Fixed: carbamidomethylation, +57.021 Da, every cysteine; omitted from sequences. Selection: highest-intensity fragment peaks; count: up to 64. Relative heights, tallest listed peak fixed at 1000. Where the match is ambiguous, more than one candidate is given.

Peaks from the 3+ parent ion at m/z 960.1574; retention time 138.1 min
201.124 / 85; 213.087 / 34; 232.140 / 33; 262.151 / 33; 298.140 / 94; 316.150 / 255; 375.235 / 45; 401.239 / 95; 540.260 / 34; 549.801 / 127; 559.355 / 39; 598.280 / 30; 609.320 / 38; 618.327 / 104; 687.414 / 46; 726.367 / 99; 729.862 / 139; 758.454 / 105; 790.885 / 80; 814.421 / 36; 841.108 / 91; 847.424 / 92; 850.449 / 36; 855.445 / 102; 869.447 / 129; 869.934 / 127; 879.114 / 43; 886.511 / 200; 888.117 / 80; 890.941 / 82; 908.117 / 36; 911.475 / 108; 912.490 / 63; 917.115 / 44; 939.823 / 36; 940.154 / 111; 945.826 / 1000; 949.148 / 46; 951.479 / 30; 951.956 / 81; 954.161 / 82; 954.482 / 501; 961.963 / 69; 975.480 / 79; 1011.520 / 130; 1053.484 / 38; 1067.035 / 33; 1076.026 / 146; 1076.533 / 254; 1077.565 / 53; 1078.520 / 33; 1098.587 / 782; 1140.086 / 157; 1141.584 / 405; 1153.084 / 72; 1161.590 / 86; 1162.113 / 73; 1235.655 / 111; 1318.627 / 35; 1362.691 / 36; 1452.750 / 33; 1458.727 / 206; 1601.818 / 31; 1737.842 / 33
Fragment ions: 262.151 -> y2 +SR, 375.235 -> y3 +L, 559.355 -> y5 +AI, 687.414 -> y6 +Q, 758.454 -> y7 +A, 886.511 -> y8 +Q, 1098.587 -> y10 +PD, 549.801 -> y10^2, 1235.655 -> y11 +H, 618.327 -> y11^2, 726.367 -> y13^2 +SE, 790.885 -> y14^2 +E, 847.424 -> y15^2 +L, 911.475 -> y16^2 +K, 1011.520 -> y18^2 +AE, 1076.026 -> y19^2 +E, 1161.590 -> y20^2 +K(carb), 201.124 -> b2 +LS, 316.150 -> b3 +D, 890.941 -> b15^2, 609.320 -> y11-H2O^2, 1067.035 -> y19-H2O^2, 1153.084 -> y20-NH3^2, 298.140 -> b3-H2O, 540.260 -> b5-NH3, 954.161 -> p-H2O^3, 954.482 -> p-NH3^3, 213.087 -> internal-PD, 1076.533 -> y19^2 13C
Call: LSDLQK(carb)EAEKLESEHPDQAQAILSR
ID confidence: 0.98
Explained intensity: 52% | Cleavages seen: 17 of 24 | Protein: Spectrin beta chain, non-erythrocytic 1 (SPTBN1, Q01082)

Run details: Taxonomy: Homo sapiens. Recorded for this sample: strain: LoVo. Peptides were generated by digestion with trypsin. The experiment used HCD for fragmentation.